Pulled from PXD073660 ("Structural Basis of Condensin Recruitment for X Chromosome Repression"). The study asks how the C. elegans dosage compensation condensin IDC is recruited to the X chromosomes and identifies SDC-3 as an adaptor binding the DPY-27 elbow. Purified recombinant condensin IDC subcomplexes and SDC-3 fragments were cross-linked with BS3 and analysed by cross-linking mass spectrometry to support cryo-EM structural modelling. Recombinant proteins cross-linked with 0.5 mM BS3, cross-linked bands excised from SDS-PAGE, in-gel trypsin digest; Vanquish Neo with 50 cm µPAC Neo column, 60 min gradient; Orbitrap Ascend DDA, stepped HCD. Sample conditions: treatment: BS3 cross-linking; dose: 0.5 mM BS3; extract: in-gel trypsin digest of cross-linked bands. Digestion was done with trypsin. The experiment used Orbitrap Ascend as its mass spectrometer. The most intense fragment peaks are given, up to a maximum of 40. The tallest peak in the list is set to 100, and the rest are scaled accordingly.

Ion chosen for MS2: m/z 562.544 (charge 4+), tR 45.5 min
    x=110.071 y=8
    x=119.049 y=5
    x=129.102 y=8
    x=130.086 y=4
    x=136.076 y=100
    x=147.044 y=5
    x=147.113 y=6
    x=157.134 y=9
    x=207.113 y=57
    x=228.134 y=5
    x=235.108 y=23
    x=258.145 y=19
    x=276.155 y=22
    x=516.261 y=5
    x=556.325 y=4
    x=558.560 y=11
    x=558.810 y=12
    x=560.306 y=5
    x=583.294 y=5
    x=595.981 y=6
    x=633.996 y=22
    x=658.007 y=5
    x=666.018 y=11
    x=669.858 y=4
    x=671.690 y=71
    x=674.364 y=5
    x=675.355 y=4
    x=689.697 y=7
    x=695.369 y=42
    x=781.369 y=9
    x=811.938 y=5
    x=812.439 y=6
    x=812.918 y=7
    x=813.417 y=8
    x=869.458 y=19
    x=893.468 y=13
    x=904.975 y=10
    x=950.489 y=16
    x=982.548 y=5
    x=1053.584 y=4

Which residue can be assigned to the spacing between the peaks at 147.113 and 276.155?
They sit 129.042 apart, and that matches glutamate (E) (residue mass 129.043).

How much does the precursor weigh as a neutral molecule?
Take the m/z, subtract 1.00728, multiply what remains by 4, and you get 2246.147 Da.

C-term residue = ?
The residue is lysine (K).

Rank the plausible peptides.
YALNYQRPPLHIDKFDEK - near certain

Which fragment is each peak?
110.071 is imm H, 129.102 is y1-H2O, 130.086 is y1-NH3, 136.076 is imm Y, 147.113 is y1, 207.113 is a2, 228.134 is int. LN, 235.108 is b2, 258.145 is y2-H2O, 276.155 is y2, 516.261 is y8^2, 595.981 is y14^3, 633.996 is y15^3, 658.007 is b16^3, 669.858 is y11^2, 671.690 is y16^3, 695.369 is y17^3, 781.369 is y6, 811.938 is y13^2, 812.439 is y13^2 13C, 893.468 is y14^2, 950.489 is y15^2